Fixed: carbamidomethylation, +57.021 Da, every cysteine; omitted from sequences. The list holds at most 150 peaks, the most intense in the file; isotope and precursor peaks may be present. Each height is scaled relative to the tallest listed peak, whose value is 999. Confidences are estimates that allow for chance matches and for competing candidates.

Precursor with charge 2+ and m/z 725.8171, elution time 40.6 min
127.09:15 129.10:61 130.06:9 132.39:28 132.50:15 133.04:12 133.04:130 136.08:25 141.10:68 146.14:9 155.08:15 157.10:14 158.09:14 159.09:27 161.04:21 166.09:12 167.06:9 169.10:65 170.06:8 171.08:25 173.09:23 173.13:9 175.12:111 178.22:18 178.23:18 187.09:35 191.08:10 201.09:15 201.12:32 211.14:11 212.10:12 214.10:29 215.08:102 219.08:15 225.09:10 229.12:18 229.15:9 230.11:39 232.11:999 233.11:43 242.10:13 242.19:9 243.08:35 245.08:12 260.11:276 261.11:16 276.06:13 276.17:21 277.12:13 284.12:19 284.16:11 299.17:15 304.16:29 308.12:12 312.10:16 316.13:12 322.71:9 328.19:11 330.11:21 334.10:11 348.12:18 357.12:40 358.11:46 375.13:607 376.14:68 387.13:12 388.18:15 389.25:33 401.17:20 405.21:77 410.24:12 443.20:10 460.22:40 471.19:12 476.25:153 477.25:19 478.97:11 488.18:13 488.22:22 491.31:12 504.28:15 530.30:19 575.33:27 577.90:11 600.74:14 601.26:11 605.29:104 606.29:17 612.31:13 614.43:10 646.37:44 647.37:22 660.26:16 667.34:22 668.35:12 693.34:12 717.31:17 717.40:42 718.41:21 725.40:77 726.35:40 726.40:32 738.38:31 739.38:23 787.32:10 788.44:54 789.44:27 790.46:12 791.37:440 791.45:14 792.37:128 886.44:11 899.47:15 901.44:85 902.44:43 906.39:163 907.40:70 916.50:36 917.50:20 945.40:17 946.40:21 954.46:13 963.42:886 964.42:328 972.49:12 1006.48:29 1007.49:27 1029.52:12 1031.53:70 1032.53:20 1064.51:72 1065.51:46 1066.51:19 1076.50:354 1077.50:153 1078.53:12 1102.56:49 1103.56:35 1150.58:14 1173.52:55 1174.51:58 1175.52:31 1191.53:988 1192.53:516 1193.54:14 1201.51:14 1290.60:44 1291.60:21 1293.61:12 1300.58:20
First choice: CVDLGDWEATER 99%
Modified residues: only the fixed ones; Molecular formula: C60H91N17O23S; Precursor error: +0.1 ppm; Cleavages seen: 11 of 11; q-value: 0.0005; Protein's organism: Homo sapiens; Specificity: one end was not made by the enzyme; Order not shown by the fragments: none
Fragment assignments:
| m/z | ion |
|---|---|
| 175.12 | y1 |
| 304.16 | y2 |
| 405.21 | y3 |
| 476.25 | y4 |
| 605.29 | y5 |
| 791.37 | y6 |
| 906.39 | y7 |
| 963.42 | y8 |
| 1076.50 | y9 |
| 1191.53 | y10 |
| 1290.60 | y11 |
| 260.11 | b2 |
| 375.13 | b3 |
| 488.22 | b4 |
| 660.26 | b6 |
| 158.09 | y1-NH3 |
| 388.18 | y3-NH3 |
| 945.40 | y8-H2O |
| 1173.52 | y10-H2O |
| 1174.51 | y10-NH3 |
| 242.10 | b2-H2O |
| 357.12 | b3-H2O |
| 133.04 | a1 |
| 232.11 | a2 |
| 460.22 | a4 |
| 717.31 | parent-NH3++ |
| 155.08 | int(AT-H2O) |
| 173.09 | int(AT) |
| 201.09 | int(EA) |
| 201.12 | int(DL-CO) |
| 229.12 | int(DL) |
| 316.13 | int(WE) |
| 328.19 | int(VDL) |
| 401.17 | int(DLGD) |
| 488.18 | int(GDWE) |
| 159.09 | immonium W |
| 233.11 | a2 iso1 |
| 261.11 | b2 iso1 |
| 376.14 | b3 iso1 |
| 477.25 | y4 iso1 |
| 606.29 | y5 iso1 |
| 792.37 | y6 iso1 |
| 907.40 | y7 iso1 |
| 946.40 | y8-H2O iso1 |
| 964.42 | y8 iso1 |
| 1077.50 | y9 iso1 |
| 1192.53 | y10 iso1 |
| 1193.54 | y10 iso2 |
| 1291.60 | y11 iso1 |

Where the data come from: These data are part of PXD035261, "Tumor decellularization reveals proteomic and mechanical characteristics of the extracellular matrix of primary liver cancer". Sample species: Homo sapiens. Peptides were produced with trypsin as the protease. Note that the data were acquired on Orbitrap Fusion Lumos with HCD fragmentation.